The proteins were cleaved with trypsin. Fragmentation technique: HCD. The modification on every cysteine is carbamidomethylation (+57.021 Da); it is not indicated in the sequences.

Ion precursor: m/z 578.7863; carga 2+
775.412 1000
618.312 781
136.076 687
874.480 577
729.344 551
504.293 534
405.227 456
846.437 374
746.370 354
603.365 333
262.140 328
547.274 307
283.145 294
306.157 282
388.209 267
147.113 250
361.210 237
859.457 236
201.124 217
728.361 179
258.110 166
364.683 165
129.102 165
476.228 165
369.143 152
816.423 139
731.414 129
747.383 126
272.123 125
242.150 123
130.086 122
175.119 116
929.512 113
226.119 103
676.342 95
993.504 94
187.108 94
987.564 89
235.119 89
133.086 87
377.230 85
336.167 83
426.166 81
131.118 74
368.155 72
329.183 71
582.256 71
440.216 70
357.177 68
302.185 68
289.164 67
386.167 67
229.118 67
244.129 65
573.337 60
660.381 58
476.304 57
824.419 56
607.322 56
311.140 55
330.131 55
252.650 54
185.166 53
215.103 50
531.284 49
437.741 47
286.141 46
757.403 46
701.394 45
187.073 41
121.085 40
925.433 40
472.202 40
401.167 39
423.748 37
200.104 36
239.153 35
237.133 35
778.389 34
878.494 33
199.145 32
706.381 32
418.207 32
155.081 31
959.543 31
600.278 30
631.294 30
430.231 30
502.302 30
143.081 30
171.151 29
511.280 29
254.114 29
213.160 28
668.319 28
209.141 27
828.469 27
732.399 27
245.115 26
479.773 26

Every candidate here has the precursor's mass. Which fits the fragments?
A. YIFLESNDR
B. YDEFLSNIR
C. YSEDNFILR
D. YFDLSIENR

D
Compare the matched b and y ions: 2 for A, 2 for B, 2 for C and 10 for D.

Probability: 0.99
Fragment assignments: Imm-Y 136.076; y1 175.119; a2 283.145; y2 289.164; b2 311.140; internal IEN 357.177; y3 418.207; b3 426.166; y4 531.284; y5 618.312; y6 731.414; y7 846.437; y8 993.504